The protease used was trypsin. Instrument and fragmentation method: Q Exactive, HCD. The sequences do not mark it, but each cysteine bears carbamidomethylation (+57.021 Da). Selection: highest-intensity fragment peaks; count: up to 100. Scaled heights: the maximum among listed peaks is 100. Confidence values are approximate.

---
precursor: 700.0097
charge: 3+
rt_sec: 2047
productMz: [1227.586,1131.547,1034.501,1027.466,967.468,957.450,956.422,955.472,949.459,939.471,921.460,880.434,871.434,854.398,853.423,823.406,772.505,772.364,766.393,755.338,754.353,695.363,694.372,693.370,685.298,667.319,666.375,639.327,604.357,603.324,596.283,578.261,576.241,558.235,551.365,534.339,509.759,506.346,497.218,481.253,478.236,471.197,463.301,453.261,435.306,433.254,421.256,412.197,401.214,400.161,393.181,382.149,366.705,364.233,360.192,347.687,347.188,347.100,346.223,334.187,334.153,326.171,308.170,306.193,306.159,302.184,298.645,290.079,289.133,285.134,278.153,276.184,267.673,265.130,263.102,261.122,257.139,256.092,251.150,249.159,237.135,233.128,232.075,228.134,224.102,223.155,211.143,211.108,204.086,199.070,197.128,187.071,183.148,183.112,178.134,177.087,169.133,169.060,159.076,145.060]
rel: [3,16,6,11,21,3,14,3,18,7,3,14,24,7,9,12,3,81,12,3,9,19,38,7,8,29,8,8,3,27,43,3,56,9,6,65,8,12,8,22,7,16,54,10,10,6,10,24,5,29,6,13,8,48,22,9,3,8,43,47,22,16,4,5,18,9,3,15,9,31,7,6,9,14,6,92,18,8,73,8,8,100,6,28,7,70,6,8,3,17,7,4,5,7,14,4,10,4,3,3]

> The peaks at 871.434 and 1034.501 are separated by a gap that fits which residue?
The gap equals 163.067 and corresponds to tyrosine (Y), which has a residue mass of 163.063.

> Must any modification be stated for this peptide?
No modification to report.

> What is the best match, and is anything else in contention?
HIIVACEGSPYVPVHFDAS
How sure: confident
Alternatives: nothing close

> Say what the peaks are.
145.060 [int. GS]; 159.076 [y2-H2O]; 169.060 [int. EG-H2O]; 169.133 [int. VP-CO]; 177.087 [y2]; 187.071 [int. EG]; 197.128 [int. VP]; 223.155 [a2]; 232.075 [int. AC]; 233.128 [int. PY-CO]; 237.135 [int. VH]; 251.150 [b2]; 257.139 [int. HF-CO]; 261.122 [int. PY]; 263.102 [int. FD]; 267.673 [b5 2+]; 285.134 [int. HF]; 290.079 [int. CE]; 334.187 [int. PVH]; 346.223 [b3-H2O]; 347.100 [int. CEG]; 347.687 [b6 2+]; 360.192 [int. PYV]; 364.233 [b3]; 400.161 [int. HFD]; 433.254 [int. VPVH]; 435.306 [a4]; 463.301 [b4]; 471.197 [int. HFDA]; 481.253 [int. PVHF]; 506.346 [a5]; 534.339 [b5]; 558.235 [y5-H2O]; 576.241 [y5]; 596.283 [int. PVHFD]; 666.375 [a6]; 667.319 [int. PVHFDA]; 693.370 [int. PYVPVH]; 694.372 [b6]; 754.353 [y7-H2O]; 772.364 [y7]; 823.406 [b7]; 853.423 [y8-H2O]; 871.434 [y8]; 880.434 [b8]; 939.471 [a9]; 949.459 [b9-H2O]; 967.468 [b9]; 1034.501 [y9]; 1131.547 [y10]; 1227.586 [b11]

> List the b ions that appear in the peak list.
b2, b3, b4, b5, b6, b7, b8, b9 and b11.

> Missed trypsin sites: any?
No, none.

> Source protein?
Ribonuclease pancreatic (RNASE1, P07998), residues 133 to 151.

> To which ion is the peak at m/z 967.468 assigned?
m/z 967.468 represents b9, namely the first 9 residues (HIIVACEGS), charge 1+.